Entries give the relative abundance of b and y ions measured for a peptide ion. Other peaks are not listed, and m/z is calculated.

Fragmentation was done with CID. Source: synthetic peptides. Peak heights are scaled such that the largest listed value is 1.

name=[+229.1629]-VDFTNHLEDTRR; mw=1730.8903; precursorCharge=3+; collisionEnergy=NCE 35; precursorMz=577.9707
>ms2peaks
175.119 Th, 0.17 <y1>
216.638 Th, 0.17 <y3^2>
274.151 Th, 0.07 <y4^2>
329.239 Th, 0.07 <b1>
395.214 Th, 0.07 <y6^2>
432.268 Th, 0.23 <y3>
444.266 Th, 0.60 <b2>
463.744 Th, 0.47 <y7^2>
472.245 Th, 0.57 <b6^2>
520.765 Th, 0.07 <y8^2>
528.787 Th, 0.23 <b7^2>
547.295 Th, 0.17 <y4>
571.289 Th, 0.13 <y9^2>
591.334 Th, 0.07 <b3>
593.309 Th, 0.03 <b8^2>
676.337 Th, 0.13 <y5>
692.382 Th, 0.13 <b4>
701.346 Th, 0.03 <b10^2>
702.337 Th, 0.10 <y11^2>
779.397 Th, 1.00 <b11^2>
806.425 Th, 0.43 <b5>
926.480 Th, 0.10 <y7>
943.484 Th, 0.07 <b6>
1040.523 Th, 0.03 <y8>
1185.610 Th, 0.03 <b8>
1300.637 Th, 0.10 <b9>
$$$$

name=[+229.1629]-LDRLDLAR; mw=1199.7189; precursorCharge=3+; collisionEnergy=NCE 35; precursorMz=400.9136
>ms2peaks
175.119 Th, 0.15 <y1>
246.156 Th, 0.06 <y2>
294.179 Th, 0.04 <y5^2>
307.695 Th, 0.21 <b3^2>
343.254 Th, 0.09 <b1>
359.240 Th, 0.44 <y3>
364.237 Th, 0.03 <b4^2>
421.750 Th, 1.00 <b5^2>
429.743 Th, 0.03 <y7^2>
458.281 Th, 0.34 <b2>
474.267 Th, 0.19 <y4>
478.292 Th, 0.21 <b6^2>
513.811 Th, 0.45 <b7^2>
587.351 Th, 0.10 <y5>
$$$$

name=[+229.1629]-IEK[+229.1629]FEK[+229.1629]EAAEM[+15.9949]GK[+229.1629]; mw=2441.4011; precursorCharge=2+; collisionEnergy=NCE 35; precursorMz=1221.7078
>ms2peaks
343.254 Th, 0.02 <b1>
376.276 Th, 0.20 <y1>
433.297 Th, 0.20 <y2>
472.297 Th, 0.16 <b2>
490.750 Th, 0.01 <y7^2>
580.333 Th, 0.16 <y3>
669.379 Th, 0.01 <y8^2>
709.375 Th, 0.06 <y4>
731.965 Th, 0.05 <b6^2>
733.900 Th, 0.01 <y9^2>
780.412 Th, 0.08 <y5>
796.487 Th, 0.12 <b7^2>
807.434 Th, 0.04 <y10^2>
829.555 Th, 0.31 <b3>
832.005 Th, 0.14 <b8^2>
851.449 Th, 0.26 <y6>
867.524 Th, 0.24 <b9^2>
932.045 Th, 1.00 <b10^2>
976.623 Th, 0.30 <b4>
980.492 Th, 0.11 <y7>
986.063 Th, 0.35 <y11^2>
1005.563 Th, 0.14 <b11^2>
1034.074 Th, 0.21 <b12^2>
1050.584 Th, 0.25 <y12^2>
1105.666 Th, 0.88 <b5>
1337.750 Th, 0.32 <y8>
1462.924 Th, 0.24 <b6>
1466.792 Th, 0.08 <y9>
1591.966 Th, 0.72 <b7>
1613.861 Th, 0.12 <y10>
1663.003 Th, 0.24 <b8>
1734.041 Th, 0.37 <b9>
1863.083 Th, 0.59 <b10>
1971.119 Th, 0.06 <y11>
$$$$

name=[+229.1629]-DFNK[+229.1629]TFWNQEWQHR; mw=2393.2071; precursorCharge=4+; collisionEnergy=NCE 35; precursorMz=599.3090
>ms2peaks
175.119 Th, 0.02 <y1>
312.178 Th, 0.11 <y2>
313.662 Th, 0.07 <y4^2>
345.197 Th, 0.06 <b1>
378.183 Th, 0.04 <y5^2>
395.185 Th, 0.03 <y8^3>
440.236 Th, 0.24 <y3>
442.212 Th, 0.05 <y6^2>
444.207 Th, 0.02 <y9^3>
477.890 Th, 0.01 <y10^3>
482.287 Th, 0.28 <b4^2>
492.266 Th, 0.03 <b2>
499.234 Th, 0.08 <y7^2>
532.811 Th, 0.42 <b5^2>
592.273 Th, 0.28 <y8^2>
606.308 Th, 1.00 <b3>
626.316 Th, 0.60 <y4>
634.990 Th, 0.05 <y12^3>
665.807 Th, 0.02 <y9^2>
684.013 Th, 0.05 <y13^3>
699.385 Th, 0.73 <b7^2>
716.331 Th, 0.03 <y10^2>
740.706 Th, 0.22 <b13^3>
755.358 Th, 0.35 <y5>
756.406 Th, 0.73 <b8^2>
820.435 Th, 0.37 <b9^2>
883.417 Th, 0.13 <y6>
884.957 Th, 0.27 <b10^2>
963.566 Th, 0.02 <b4>
977.996 Th, 0.04 <b11^2>
997.460 Th, 0.08 <y7>
1042.026 Th, 0.05 <b12^2>
1183.539 Th, 0.01 <y8>
$$$$

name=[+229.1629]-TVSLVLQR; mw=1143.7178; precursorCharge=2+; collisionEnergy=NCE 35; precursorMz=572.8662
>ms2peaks
175.119 Th, 0.18 <y1>
303.178 Th, 0.11 <y2>
331.218 Th, 0.20 <b1>
358.227 Th, 0.01 <y6^2>
416.262 Th, 0.07 <y3>
430.286 Th, 0.18 <b2>
515.330 Th, 0.08 <y4>
517.318 Th, 0.14 <b3>
628.414 Th, 0.09 <y5>
630.402 Th, 0.42 <b4>
715.446 Th, 0.38 <y6>
729.471 Th, 1.00 <b5>
814.515 Th, 0.39 <y7>
842.555 Th, 0.50 <b6>
970.613 Th, 0.33 <b7>
$$$$

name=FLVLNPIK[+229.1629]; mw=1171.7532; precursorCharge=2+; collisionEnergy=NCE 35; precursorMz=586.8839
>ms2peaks
261.160 Th, 0.10 <b2>
350.731 Th, 0.12 <y4^2>
360.228 Th, 0.25 <b3>
376.276 Th, 1.00 <y1>
407.273 Th, 0.03 <y5^2>
456.808 Th, 0.17 <y6^2>
473.312 Th, 0.11 <b4>
489.360 Th, 0.15 <y2>
513.350 Th, 0.04 <y7^2>
684.408 Th, 0.01 <b6>
700.456 Th, 0.37 <y4>
797.492 Th, 0.06 <b7>
813.540 Th, 0.19 <y5>
$$$$

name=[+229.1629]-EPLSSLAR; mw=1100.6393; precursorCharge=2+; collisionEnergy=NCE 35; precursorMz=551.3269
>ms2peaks
175.119 Th, 0.11 <y1>
359.240 Th, 0.61 <y3>
372.224 Th, 0.01 <y7^2>
446.272 Th, 0.02 <y4>
456.266 Th, 0.03 <b2>
533.304 Th, 0.09 <y5>
569.350 Th, 0.05 <b3>
646.388 Th, 0.03 <y6>
656.382 Th, 0.06 <b4>
743.441 Th, 1.00 <y7>
856.498 Th, 0.15 <b6>
927.535 Th, 0.20 <b7>
$$$$

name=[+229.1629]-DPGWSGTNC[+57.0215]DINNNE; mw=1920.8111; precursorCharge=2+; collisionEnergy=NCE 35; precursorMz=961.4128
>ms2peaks
345.197 Th, 0.40 <b1>
376.146 Th, 0.04 <y3>
442.250 Th, 0.02 <b2>
490.189 Th, 0.21 <y4>
499.271 Th, 0.07 <b3>
603.273 Th, 0.06 <y5>
685.351 Th, 0.85 <b4>
718.300 Th, 0.05 <y6>
772.383 Th, 0.39 <b5>
829.404 Th, 0.11 <b6>
878.331 Th, 0.31 <y7>
930.452 Th, 1.00 <b7>
992.374 Th, 0.11 <y8>
1044.495 Th, 0.29 <b8>
1093.422 Th, 0.06 <y9>
1150.443 Th, 0.22 <y10>
1204.525 Th, 0.20 <b9>
1237.475 Th, 0.48 <y11>
1319.552 Th, 0.10 <b10>
1423.554 Th, 0.04 <y12>
1432.636 Th, 0.68 <b11>
1546.679 Th, 0.14 <b12>
1577.629 Th, 0.28 <y14>
1660.722 Th, 0.06 <b13>
$$$$

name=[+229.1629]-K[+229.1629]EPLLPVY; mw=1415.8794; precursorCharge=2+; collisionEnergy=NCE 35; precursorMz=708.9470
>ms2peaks
281.150 Th, 0.01 <y2>
378.202 Th, 0.23 <y3>
463.807 Th, 0.34 <b4^2>
491.286 Th, 0.03 <y4>
520.349 Th, 1.00 <b5^2>
568.876 Th, 0.19 <b6^2>
587.428 Th, 0.08 <b1>
604.370 Th, 0.14 <y5>
618.410 Th, 1.00 <b7^2>
701.423 Th, 0.04 <y6>
716.471 Th, 0.10 <b2>
813.523 Th, 0.01 <b3>
830.466 Th, 0.01 <y7>
926.608 Th, 0.12 <b4>
1039.692 Th, 0.79 <b5>
$$$$

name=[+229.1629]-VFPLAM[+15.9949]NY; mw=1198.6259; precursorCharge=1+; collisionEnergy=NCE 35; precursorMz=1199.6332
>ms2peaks
443.159 Th, 0.02 <y3>
476.307 Th, 0.11 <b2>
573.360 Th, 0.03 <b3>
686.444 Th, 0.12 <b4>
724.333 Th, 0.16 <y6>
757.481 Th, 0.21 <b5>
871.402 Th, 0.23 <y7>
904.516 Th, 0.12 <b6>
1018.559 Th, 1.00 <b7>
$$$$

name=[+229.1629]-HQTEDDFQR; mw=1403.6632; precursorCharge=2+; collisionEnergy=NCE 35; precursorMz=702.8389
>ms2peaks
303.178 Th, 0.02 <y2>
363.193 Th, 0.65 <b4^2>
367.229 Th, 0.17 <b1>
405.175 Th, 0.08 <y6^2>
450.246 Th, 1.00 <y3>
478.220 Th, 0.24 <b6^2>
495.288 Th, 0.17 <b2>
519.728 Th, 0.05 <y8^2>
551.754 Th, 0.18 <b7^2>
565.273 Th, 0.65 <y4>
596.335 Th, 0.05 <b3>
615.783 Th, 0.03 <b8^2>
680.300 Th, 0.30 <y5>
725.378 Th, 0.08 <b4>
809.342 Th, 0.20 <y6>
840.405 Th, 0.76 <b5>
910.390 Th, 0.11 <y7>
955.432 Th, 0.83 <b6>
1038.449 Th, 0.05 <y8>
1102.500 Th, 0.05 <b7>
1230.559 Th, 0.24 <b8>
$$$$

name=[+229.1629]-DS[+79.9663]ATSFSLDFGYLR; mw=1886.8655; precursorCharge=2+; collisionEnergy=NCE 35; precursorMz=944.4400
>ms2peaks
345.197 Th, 0.22 <b1>
442.237 Th, 0.05 <y7^2>
451.266 Th, 0.02 <y3>
508.288 Th, 0.05 <y4>
512.195 Th, 0.07 <b2>
583.233 Th, 0.03 <b3>
602.803 Th, 0.05 <y10^2>
653.327 Th, 0.01 <y11^2>
655.356 Th, 1.00 <y5>
684.280 Th, 0.09 <b4>
688.846 Th, 0.07 <y12^2>
770.383 Th, 0.15 <y6>
771.312 Th, 0.10 <b5>
772.345 Th, 0.19 <y13^2>
883.467 Th, 0.13 <y7>
918.381 Th, 0.20 <b6>
970.499 Th, 0.15 <y8>
1005.413 Th, 0.02 <b7>
1117.568 Th, 0.18 <y9>
1118.497 Th, 0.08 <b8>
1204.600 Th, 0.13 <y10>
1233.524 Th, 0.31 <b9>
1305.647 Th, 0.12 <y11>
1376.684 Th, 0.23 <y12>
1380.592 Th, 0.06 <b10>
1437.614 Th, 0.02 <b11>
1543.683 Th, 0.10 <y13>
1600.677 Th, 0.01 <b12>
1713.761 Th, 0.05 <b13>
$$$$

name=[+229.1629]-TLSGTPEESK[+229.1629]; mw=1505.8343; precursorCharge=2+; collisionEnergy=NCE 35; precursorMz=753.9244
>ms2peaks
331.218 Th, 0.13 <b1>
376.276 Th, 0.19 <y1>
409.727 Th, 0.02 <y5^2>
444.302 Th, 0.14 <b2>
463.308 Th, 0.22 <y2>
531.334 Th, 0.18 <b3>
532.277 Th, 0.05 <y8^2>
588.355 Th, 0.12 <b4>
588.819 Th, 0.08 <y9^2>
592.350 Th, 0.22 <y3>
689.403 Th, 0.70 <b5>
721.393 Th, 1.00 <y4>
786.456 Th, 0.04 <b6>
818.446 Th, 0.72 <y5>
915.498 Th, 0.15 <b7>
919.493 Th, 0.08 <y6>
976.515 Th, 0.20 <y7>
1044.541 Th, 0.17 <b8>
1063.547 Th, 0.24 <y8>
1131.573 Th, 0.10 <b9>
1176.631 Th, 0.13 <y9>
$$$$